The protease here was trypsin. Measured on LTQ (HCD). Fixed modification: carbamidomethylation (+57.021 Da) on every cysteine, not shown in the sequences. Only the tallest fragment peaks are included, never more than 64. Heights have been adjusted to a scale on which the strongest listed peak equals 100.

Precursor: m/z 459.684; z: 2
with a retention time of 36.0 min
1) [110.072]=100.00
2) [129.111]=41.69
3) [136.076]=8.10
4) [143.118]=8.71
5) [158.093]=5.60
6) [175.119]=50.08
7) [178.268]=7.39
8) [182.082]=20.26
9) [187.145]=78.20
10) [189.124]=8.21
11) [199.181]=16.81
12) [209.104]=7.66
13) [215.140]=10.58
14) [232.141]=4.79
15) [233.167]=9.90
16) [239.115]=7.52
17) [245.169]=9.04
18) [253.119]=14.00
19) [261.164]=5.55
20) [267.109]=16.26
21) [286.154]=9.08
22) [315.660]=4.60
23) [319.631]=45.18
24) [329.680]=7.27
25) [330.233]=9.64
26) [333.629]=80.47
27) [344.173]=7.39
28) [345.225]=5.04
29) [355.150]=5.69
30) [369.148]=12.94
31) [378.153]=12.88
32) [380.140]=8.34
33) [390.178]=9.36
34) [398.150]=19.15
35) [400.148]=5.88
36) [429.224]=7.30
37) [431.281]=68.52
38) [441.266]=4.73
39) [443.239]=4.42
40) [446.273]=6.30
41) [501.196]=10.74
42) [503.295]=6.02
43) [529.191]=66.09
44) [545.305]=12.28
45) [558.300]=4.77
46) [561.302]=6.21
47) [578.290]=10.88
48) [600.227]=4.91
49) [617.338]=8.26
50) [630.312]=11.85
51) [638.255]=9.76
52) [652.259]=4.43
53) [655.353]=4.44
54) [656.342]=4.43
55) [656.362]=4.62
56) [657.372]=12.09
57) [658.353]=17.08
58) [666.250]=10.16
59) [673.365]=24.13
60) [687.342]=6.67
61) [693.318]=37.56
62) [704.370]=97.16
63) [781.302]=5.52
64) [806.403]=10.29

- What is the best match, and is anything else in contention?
  HEMMHAY
ID confidence: very high

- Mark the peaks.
  110.072  H immonium
136.076  Y immonium
182.082  y(1)
239.115  a(2)
253.119  y(2)
267.109  b(2)
333.629  b(5)++
369.148  b(6)++
380.140  b(3)-H2O
390.178  y(3)
398.150  b(3)
400.148  int(MMH)
501.196  a(4)
529.191  b(4)
638.255  a(5)
652.259  y(5)
666.250  b(5)
781.302  y(6)

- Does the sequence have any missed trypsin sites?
  It has none.

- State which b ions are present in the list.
  b2, b3, b4, b5 and b6.